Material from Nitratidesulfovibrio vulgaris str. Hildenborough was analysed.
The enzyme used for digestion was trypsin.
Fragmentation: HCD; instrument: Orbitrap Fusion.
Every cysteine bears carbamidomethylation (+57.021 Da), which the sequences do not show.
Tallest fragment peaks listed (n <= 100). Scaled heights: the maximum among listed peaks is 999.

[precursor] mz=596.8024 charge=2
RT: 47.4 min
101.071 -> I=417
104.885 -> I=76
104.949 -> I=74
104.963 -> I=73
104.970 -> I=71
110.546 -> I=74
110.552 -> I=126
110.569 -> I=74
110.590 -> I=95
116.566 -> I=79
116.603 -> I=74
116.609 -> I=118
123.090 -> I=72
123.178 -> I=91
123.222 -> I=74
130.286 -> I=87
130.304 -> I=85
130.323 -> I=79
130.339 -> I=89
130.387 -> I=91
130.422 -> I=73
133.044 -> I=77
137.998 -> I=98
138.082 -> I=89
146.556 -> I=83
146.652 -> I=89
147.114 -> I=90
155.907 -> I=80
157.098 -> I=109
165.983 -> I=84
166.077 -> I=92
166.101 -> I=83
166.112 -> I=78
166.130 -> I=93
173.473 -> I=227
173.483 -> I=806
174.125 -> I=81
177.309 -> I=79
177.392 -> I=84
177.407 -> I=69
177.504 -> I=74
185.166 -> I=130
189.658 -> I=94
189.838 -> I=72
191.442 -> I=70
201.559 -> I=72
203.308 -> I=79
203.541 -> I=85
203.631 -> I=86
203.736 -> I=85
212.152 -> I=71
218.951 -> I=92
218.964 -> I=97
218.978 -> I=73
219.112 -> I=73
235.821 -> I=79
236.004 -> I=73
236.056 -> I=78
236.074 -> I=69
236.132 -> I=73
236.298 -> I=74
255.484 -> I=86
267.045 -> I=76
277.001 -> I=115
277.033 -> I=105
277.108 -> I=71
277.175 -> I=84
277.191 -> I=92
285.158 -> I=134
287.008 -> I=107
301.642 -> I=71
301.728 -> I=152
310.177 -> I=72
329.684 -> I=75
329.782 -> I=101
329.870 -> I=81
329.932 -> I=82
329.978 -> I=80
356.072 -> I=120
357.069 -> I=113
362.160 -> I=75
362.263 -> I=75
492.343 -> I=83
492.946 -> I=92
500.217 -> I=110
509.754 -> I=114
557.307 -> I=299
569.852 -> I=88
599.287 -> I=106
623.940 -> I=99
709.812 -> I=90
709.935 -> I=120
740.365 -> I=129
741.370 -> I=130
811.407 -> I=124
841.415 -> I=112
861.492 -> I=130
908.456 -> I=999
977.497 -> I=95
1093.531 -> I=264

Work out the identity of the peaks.
147.114 (y1 +K); 310.177 (y2 +Y); 811.407 (y6); 908.456 (y7 +P); 1093.531 (y9 +GQ); 157.098 (b2 +VG); 285.158 (b3 +Q); 509.754 (y8-H2O^2); 101.071 (immonium Q)

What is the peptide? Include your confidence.
VGQPSWEVYK, 0.99

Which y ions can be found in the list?
y1, y2, y6, y7 and y9.

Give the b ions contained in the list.
b2 and b3.

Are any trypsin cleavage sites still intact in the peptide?
Missed sites: 0.